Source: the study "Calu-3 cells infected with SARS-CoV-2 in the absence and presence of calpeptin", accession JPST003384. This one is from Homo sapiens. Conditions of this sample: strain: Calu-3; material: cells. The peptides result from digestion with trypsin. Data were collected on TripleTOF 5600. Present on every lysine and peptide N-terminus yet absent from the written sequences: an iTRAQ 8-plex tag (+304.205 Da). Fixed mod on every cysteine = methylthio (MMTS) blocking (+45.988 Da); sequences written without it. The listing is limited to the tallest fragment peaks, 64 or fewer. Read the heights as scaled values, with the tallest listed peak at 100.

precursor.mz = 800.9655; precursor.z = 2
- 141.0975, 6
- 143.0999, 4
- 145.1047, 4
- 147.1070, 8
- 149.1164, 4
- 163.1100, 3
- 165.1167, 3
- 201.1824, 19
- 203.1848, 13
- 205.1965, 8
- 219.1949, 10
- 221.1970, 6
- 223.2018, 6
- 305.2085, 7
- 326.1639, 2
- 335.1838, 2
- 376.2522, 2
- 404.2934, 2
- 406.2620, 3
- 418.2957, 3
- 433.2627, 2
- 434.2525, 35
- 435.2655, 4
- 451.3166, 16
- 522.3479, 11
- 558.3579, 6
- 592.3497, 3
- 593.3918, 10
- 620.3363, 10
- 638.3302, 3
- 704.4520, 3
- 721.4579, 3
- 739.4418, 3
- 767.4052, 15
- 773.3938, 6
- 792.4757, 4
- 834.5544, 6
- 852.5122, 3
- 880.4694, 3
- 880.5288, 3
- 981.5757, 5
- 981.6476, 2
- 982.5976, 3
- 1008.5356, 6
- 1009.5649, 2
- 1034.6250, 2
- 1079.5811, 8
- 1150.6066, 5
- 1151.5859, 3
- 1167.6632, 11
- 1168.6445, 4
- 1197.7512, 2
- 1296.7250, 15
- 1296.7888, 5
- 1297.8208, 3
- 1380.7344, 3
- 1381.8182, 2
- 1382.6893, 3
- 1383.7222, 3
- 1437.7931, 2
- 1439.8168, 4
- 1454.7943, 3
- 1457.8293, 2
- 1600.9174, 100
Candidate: EWFLQAAK (confidence 99%)
Modified residues: only the fixed ones | Error: -4.4 ppm | Share of listed intensity explained: 53% | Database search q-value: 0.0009 | Source protein: Glucose-6-phosphate isomerase (GPI, P06744) | Position in protein: 227-234 | Organism: Homo sapiens | Precursor neutral mass: 1599.916 Da | Order not fixed by the main ion series: none
Peak labels:
m/z 451.3166: y_1
m/z 522.3479: y_2
m/z 593.3918: y_3
m/z 721.4579: y_4
m/z 1167.6632: y_7
m/z 434.2525: b_1
m/z 620.3363: b_2
m/z 767.4052: b_3
m/z 880.4694: b_4
m/z 1008.5356: b_5
m/z 1079.5811: b_6
m/z 1150.6066: b_7
m/z 406.2620: a_1
m/z 592.3497: a_2
m/z 1600.9174: prec
m/z 305.2085: tag ion